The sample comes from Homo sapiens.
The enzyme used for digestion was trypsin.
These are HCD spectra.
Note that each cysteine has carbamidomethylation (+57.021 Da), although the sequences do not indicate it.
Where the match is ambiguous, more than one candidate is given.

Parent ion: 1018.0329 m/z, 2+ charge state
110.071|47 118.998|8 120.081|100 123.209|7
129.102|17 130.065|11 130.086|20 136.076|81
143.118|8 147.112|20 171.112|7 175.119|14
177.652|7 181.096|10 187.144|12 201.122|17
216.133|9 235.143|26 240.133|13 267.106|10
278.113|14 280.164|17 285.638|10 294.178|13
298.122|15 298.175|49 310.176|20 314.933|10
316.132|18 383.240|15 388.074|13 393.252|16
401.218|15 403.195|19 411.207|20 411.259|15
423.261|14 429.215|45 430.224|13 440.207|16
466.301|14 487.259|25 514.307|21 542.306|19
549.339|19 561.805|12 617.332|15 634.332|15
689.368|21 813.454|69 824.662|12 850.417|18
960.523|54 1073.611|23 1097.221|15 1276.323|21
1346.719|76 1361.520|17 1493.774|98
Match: MPSLLFGSEIFPVSFHVK
Estimated probability: 90%
Other possibilities: none in contention
Mods: none
Calculated mass: 2034.0649 Da
Error: -6.7 ppm
Intensity explained: 60%
From protein: Protein PRR14L (PRR14L, Q5THK1)
Protein's organism: Homo sapiens
Precursor neutral mass: 2034.051 Da
Fragment assignments:
imm H	110.071
imm F	120.081
y1-H2O+	129.102
y1-NH3+	130.086
y1+	147.112
int. SL	201.122
int. PSL-H2O	280.164
b3-H2O+	298.122
int. PSL	298.175
b3+	316.132
y3+	383.240
a4+	401.218
b4-H2O+	411.207
int. PSLL	411.259
b4+	429.215
a5+	514.307
b5+	542.306
y5+	617.332
b6+	689.368
y7+	813.454
y8+	960.523
y9+	1073.611
y12+	1346.719
y13+	1493.774